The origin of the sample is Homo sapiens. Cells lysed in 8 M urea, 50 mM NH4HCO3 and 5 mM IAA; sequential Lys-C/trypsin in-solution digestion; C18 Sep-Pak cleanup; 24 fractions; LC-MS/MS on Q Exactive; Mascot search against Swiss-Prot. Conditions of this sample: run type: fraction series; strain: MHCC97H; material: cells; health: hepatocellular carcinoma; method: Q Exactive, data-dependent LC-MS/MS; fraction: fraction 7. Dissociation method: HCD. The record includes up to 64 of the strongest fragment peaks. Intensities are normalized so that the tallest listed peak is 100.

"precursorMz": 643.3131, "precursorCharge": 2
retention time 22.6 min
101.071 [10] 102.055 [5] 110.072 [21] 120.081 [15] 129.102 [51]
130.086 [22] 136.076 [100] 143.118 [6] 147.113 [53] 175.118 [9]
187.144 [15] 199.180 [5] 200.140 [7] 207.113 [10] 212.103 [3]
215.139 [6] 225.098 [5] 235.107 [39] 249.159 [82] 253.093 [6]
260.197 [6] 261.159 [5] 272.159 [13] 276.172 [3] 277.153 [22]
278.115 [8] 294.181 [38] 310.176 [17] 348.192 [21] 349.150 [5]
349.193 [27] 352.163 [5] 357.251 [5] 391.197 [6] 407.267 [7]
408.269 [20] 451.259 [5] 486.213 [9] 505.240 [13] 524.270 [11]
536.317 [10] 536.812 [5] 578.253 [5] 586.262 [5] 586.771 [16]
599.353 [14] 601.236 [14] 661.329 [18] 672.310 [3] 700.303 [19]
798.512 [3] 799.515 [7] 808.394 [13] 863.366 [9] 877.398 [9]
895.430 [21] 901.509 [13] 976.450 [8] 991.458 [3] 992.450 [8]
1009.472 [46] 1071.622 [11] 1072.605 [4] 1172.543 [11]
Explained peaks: {"y1 +K": 147.11, "y2 +Y": 310.18, "y4 +DV": 524.27, "y5 +H": 661.33, "y6 +F": 808.39, "y7 +S": 895.43, "y8 +N": 1009.47, "y8++": 505.24, "y9 +Y": 1172.54, "y9++": 586.77, "b2 +LY": 277.15, "b3 +N": 391.20, "b8": 976.45, "y1-H2O": 129.10, "y1-NH3": 130.09, "y8-H2O": 991.46, "y8-NH3": 992.45, "y9-NH3++": 578.25, "a2": 249.16, "int SF-CO": 207.11, "int HD-CO": 225.10, "int SF": 235.11, "int HD": 253.09, "int YN": 278.12, "int NSF": 349.15, "int HDV": 352.16, "int NSFH": 486.21, "immonium H": 110.07, "immonium F": 120.08, "immonium Y": 136.08}
Leading candidate: LYNSFHDVYK - 99%
Chemical formula: C61H84N14O17
Monoisotopic mass: 1284.6139 Da
Explained intensity: 65%
Bond coverage: 8 of 9
Species: Homo sapiens
Order taken from the database: D7-V8